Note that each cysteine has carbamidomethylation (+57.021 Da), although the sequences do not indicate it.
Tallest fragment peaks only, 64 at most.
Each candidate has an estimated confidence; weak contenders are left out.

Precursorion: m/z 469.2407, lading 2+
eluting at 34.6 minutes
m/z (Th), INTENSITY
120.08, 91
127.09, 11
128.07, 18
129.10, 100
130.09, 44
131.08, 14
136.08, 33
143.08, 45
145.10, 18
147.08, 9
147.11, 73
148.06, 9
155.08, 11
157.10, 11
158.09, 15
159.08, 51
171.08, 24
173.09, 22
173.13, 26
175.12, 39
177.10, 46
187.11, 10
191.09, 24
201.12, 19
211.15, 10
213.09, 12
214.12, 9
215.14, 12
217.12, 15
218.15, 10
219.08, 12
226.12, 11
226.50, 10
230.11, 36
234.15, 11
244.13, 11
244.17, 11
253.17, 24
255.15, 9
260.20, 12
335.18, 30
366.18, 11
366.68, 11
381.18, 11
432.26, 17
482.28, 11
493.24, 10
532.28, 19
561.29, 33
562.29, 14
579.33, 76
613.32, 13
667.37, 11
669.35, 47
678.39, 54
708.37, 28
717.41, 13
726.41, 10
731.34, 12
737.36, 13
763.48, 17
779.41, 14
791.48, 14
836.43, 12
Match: TGAFESGLR (0.99)
Mods: none
Theoretical neutral mass: 936.4665 Da
Bond coverage: 5 of 8
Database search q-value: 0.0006
Neutral mass: 936.467 Da
Residues the ladder does not order: F4-E5, S6-L8
Matched peaks: [(175.12, "y(1)"), (432.26, "y(4)"), (708.37, "y(6)"), (779.41, "y(7)"), (836.43, "y(8)"), (159.08, "b(2)"), (230.11, "b(3)"), (158.09, "y(1)-NH3"), (131.08, "a(2)"), (120.08, "Imm-F")]

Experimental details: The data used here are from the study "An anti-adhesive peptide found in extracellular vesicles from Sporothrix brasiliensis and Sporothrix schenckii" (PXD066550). The analysed material came from Sporothrix sp. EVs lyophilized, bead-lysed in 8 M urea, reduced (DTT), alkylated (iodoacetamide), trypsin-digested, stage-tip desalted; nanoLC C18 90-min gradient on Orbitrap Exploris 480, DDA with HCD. enzyme=trypsin. Instrument: Orbitrap Exploris 480; fragmentation: HCD.